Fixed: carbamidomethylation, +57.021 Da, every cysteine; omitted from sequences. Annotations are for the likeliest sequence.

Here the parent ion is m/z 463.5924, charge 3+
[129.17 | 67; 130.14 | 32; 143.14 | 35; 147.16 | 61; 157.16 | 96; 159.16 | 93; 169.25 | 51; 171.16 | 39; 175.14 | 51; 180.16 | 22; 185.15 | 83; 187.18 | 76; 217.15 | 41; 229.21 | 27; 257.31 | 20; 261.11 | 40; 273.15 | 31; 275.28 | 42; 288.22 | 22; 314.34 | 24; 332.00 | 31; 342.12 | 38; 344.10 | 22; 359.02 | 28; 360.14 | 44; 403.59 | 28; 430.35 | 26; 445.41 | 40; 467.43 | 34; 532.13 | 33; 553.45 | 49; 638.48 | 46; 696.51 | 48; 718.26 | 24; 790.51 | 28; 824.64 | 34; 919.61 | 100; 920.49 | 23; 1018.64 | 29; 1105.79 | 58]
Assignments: 147.16: y1; 275.28: y2; 790.51: y7; 919.61: y8; 1018.64: y9; 553.45: y10(2+); 638.48: y12(2+); 185.15: b2; 129.17: y1-H2O; 257.31: y2-H2O; 157.16: a2; 920.49: y8 M+1
ID: LAVSVEDSEAIKK (confident)
Chemical formula: C60H105N15O22 | Bonds covered: 8 of 12 | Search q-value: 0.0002 | Observed mass: 1387.755 Da | Order taken from the database: D7-I11

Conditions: Proteins were cut into peptides with trypsin. The technique used to fragment the peptides was HCD. Fragment masses are of low resolution, good to about 0.5 m/z.